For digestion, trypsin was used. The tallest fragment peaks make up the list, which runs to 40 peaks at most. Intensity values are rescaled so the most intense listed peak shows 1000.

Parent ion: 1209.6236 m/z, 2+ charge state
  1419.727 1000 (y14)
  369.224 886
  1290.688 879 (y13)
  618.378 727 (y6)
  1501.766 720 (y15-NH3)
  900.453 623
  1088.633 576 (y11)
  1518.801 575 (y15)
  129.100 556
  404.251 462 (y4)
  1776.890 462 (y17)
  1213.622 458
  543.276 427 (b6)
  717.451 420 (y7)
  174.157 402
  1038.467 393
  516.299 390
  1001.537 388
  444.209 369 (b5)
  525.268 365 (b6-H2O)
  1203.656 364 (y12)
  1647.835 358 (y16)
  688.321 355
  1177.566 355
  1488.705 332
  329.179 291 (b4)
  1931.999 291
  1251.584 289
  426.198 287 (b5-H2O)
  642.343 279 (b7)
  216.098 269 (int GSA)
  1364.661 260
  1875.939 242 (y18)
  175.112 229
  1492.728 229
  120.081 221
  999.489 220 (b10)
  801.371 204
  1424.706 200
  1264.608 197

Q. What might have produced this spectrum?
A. {"LGSADVVEEVESDGSNIVTITGVK": 0.90}

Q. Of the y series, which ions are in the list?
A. y4, y6, y7, y11, y12, y13, y14, y15, y16, y17 and y18.

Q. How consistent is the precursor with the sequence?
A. We calculate m/z 1209.6159, so the error is +6.3 ppm.

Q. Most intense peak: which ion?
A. mz=1419.727; ion=y14; description=the last 14 residues (ESDGSNIVTITGVK), charge 1+